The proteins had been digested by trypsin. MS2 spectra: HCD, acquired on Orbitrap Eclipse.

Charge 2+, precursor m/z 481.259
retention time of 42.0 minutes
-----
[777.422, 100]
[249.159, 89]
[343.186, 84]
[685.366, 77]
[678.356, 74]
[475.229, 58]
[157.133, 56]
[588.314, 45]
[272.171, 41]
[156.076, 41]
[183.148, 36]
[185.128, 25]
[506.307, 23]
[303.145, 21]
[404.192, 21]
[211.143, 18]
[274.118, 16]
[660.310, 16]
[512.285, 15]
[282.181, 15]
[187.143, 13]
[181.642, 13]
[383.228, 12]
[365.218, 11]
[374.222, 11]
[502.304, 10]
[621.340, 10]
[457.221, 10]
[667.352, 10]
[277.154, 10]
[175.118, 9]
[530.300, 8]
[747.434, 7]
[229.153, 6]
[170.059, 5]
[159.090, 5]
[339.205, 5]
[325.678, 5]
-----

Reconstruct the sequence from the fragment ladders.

From precursor m/z 481.259 and charge 2+, the neutral mass comes to 960.503 Da.

Take water plus a proton (19.018) as the start and read the y series from the C-terminus:
y1 156.076: +137.058 = H
y2 303.145: +147.069 = F
y3 404.192: +101.047 = T
y4 475.229: +71.037 = A
y5 588.314: +113.085 = L/I
y6 685.366: +97.052 = P
Beyond the last y ion, up to the whole peptide (MH+): 276.14 = maybe L/I + Y; order not shown

Together the steps give <gap 276.14>PLATFH, with each open stretch written as its mass. Each L may be isoleucine.

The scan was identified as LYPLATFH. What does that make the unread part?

276.14 = LY (calculated 276.147)
Whole peptide: calculated 960.507 Da, measured 960.503.

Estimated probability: 99%
Identified fragments:
y1 156.076
y2 303.145
y3 404.192
y4 475.229
y5 588.314
y6 685.366
y6^2+ 343.186
b2 277.154
y4-H2O 457.221
y6-H2O 667.352
a2 249.159
internal LA-CO 157.133
internal PL-CO 183.148
internal LA 185.128
internal PL 211.143
internal PLA 282.181
internal PLAT 383.228
internal PLATF 530.300